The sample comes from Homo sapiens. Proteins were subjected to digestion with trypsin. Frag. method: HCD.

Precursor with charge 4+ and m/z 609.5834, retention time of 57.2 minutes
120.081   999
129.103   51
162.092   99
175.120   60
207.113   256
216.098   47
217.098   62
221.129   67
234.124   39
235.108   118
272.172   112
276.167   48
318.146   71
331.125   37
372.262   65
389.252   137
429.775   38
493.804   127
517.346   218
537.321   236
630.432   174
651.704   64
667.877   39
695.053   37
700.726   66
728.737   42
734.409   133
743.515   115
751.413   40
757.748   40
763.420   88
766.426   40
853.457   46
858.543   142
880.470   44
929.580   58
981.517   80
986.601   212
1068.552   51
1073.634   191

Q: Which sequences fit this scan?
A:
1) FSTFTRLFTNFSGADLLKLTR (confidence 0.99)

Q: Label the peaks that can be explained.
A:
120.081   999 [immonium F]
129.103   51 [?]
162.092   99 [?]
175.120   60 [y1]
207.113   256 [a2]
216.098   47 [int(TN)]
217.098   62 [b2-H2O]
221.129   67 [?]
234.124   39 [?]
235.108   118 [b2]
272.172   112 [?]
276.167   48 [y2]
318.146   71 [b3-H2O]
331.125   37 [int(SGAD)]
372.262   65 [y6²⁺]
389.252   137 [y3]
429.775   38 [y7²⁺]
493.804   127 [y9²⁺]
517.346   218 [y4]
537.321   236 [y10²⁺]
630.432   174 [y5]
651.704   64 [y17³⁺]
667.877   39 [y12²⁺]
695.053   37 [?]
700.726   66 [y18³⁺]
728.737   42 [?]
734.409   133 [y19³⁺]
743.515   115 [y6]
751.413   40 [?]
757.748   40 [?]
763.420   88 [y20³⁺]
766.426   40 [?]
853.457   46 [b7]
858.543   142 [y7]
880.470   44 [?]
929.580   58 [y8]
981.517   80 [?]
986.601   212 [y9]
1068.552   51 [?]
1073.634   191 [y10]